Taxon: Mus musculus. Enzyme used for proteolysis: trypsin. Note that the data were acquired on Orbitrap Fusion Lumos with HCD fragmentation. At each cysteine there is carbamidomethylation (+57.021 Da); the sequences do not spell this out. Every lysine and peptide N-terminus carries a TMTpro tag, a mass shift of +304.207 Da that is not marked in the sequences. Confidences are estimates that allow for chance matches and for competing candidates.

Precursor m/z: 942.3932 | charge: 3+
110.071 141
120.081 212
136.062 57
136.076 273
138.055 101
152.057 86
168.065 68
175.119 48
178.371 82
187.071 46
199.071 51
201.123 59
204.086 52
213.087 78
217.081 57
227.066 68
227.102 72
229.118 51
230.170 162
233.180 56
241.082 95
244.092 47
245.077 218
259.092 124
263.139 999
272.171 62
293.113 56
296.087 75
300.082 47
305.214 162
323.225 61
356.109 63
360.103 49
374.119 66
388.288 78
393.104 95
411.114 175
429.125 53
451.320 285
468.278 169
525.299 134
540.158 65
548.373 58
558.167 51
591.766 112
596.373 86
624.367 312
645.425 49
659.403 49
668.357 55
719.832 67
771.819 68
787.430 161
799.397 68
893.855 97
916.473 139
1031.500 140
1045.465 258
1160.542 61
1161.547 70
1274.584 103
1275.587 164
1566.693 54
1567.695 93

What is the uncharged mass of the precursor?
In daltons, 2824.158, from (m/z − 1.00728) × 3.

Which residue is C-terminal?
Phenylalanine, F.

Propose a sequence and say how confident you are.
YGVYEDENYEVES[Phospho]DDEEIPF, probability 0.95

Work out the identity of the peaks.
immonium F = 120.081, immonium Y = 136.076, y2 = 263.139, intact tag = 305.214, EDE-H2O internal = 356.109, DDE internal = 360.103, EDE internal = 374.119, b1 = 468.278, b2 = 525.299, a3 = 596.373, b3 = 624.367, b4 = 787.430, b5 = 916.473, b6 = 1031.500, b7 = 1160.542, b7 M+1 = 1161.547, b8 = 1274.584, b10 = 1566.693, b10 M+1 = 1567.695

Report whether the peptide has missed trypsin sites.
No missed sites.